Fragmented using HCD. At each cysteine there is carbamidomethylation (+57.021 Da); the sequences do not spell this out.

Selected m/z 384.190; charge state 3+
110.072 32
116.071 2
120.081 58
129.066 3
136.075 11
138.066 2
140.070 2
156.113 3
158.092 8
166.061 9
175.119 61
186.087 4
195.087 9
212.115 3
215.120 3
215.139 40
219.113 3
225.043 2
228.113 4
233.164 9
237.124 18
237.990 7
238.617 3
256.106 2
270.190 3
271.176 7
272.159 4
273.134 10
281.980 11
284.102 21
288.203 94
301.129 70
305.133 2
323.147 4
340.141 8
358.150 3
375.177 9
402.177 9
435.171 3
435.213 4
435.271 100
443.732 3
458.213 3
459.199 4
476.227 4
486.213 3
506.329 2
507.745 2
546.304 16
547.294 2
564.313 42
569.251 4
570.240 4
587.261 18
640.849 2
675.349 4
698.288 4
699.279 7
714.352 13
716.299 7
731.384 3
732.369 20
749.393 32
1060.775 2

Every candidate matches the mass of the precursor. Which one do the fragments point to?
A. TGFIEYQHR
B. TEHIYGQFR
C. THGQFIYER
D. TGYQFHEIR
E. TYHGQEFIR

The answer is E. Matched b and y ion counts: 1 for A, 1 for B, 1 for C, 2 for D and 10 for E.

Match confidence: fairly high
Marked peaks:
  435.271 y3
  288.203 y2
  301.129 YH internal
  175.119 y1
  120.081 imm F
  564.313 y4
  749.393 y6
  110.072 imm H
  732.369 y6-NH3
  587.261 b5
  237.124 a2
  546.304 y4-H2O
  136.075 imm Y
  273.134 YH-CO internal
  195.087 HG internal
  402.177 b3
  158.092 y1-NH3
  716.299 b6
  699.279 b6-NH3
  271.176 y2-NH3
  569.251 b5-H2O
  323.147 HGQ internal
  186.087 GQ internal
  459.199 b4
  435.213 y7-NH3 2+
  675.349 y5-NH3
  698.288 b6-H2O
  731.384 y6-H2O
  486.213 YHGQ internal
  443.732 y7 2+
  358.150 YHG internal
  270.190 y2-H2O